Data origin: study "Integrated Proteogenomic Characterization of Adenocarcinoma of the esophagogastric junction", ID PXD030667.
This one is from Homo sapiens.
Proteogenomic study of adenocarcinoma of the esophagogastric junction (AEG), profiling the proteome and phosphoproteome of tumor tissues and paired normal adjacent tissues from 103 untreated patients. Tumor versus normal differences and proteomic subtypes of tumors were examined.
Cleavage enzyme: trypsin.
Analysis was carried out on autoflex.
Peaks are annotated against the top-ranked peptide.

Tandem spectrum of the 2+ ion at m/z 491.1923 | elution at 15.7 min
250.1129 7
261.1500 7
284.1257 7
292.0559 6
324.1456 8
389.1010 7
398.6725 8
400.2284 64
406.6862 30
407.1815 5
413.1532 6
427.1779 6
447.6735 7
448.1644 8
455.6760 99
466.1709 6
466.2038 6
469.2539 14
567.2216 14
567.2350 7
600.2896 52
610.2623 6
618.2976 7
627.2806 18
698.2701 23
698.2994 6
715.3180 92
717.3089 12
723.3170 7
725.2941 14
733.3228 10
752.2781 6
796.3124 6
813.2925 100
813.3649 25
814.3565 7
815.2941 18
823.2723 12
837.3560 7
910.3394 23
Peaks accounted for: [(400.2284, "y3"), (567.2350, "y4"), (698.2701, "y5"), (813.2925, "y6"), (910.3394, "y7"), (455.6760, "y7^2"), (284.1257, "b3"), (469.2539, "y4-H3PO4"), (600.2896, "y5-H3PO4"), (715.3180, "y6-H3PO4"), (406.6862, "y7-H3PO4^2")]
ID: APDMS(ph)PQR
Match probability: 99%
Also possible: nothing close
Formula: C36H61N12O16PS
Matched intensity: 66%
Bond coverage: 5 of 7
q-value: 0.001
Organism: Homo sapiens
Neutral mass: 980.370 Da
Order taken from the database: P6-R8